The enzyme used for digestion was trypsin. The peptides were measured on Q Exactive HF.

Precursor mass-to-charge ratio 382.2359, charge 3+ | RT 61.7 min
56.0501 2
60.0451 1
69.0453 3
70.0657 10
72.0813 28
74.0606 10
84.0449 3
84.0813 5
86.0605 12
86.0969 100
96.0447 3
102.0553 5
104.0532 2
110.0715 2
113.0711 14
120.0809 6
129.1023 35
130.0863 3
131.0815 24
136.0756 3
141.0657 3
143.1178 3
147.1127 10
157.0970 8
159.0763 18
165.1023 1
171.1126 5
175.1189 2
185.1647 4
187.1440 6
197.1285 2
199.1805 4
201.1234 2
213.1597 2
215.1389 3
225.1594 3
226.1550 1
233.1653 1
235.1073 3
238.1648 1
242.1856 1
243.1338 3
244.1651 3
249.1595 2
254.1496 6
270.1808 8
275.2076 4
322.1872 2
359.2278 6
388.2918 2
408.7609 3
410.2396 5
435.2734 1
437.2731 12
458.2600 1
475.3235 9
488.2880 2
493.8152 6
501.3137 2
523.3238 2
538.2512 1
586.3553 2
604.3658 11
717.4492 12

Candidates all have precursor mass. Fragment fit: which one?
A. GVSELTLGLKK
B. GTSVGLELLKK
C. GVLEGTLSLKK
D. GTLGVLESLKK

GTLGVLESLKK, listed as D. The counts of b and y ions that match are 5 for A, 6 for B, 8 for C and 13 for D.

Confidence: 0.99
Fragment annotation:
  60.0451 Imm-S
  72.0813 Imm-V
  74.0606 y1^2
  84.0449 Imm-E-H2O
  84.0813 Imm-K-NH3
  86.0969 Imm-L/I
  102.0553 Imm-E
  129.1023 y1-H2O
  130.0863 y1-NH3
  131.0815 a2
  141.0657 b2-H2O
  143.1178 internal LG-CO
  147.1127 y1
  157.0970 internal GV
  159.0763 b2
  171.1126 internal LG
  185.1647 internal VL-CO
  187.1440 internal TL-CO
  197.1285 internal TL-H2O
  201.1234 internal SL
  213.1597 internal VL
  215.1389 internal TL
  238.1648 y4^2
  242.1856 internal LK
  243.1338 internal LE
  244.1651 a3
  254.1496 b3-H2O
  270.1808 internal LGV
  275.2076 y2
  359.2278 y6^2
  388.2918 y3
  408.7609 y7^2
  410.2396 b5-H2O
  437.2731 y8^2
  458.2600 internal ESLK
  475.3235 y4
  493.8152 y9^2
  523.3238 b6-H2O
  586.3553 y5-H2O
  604.3658 y5
  717.4492 y6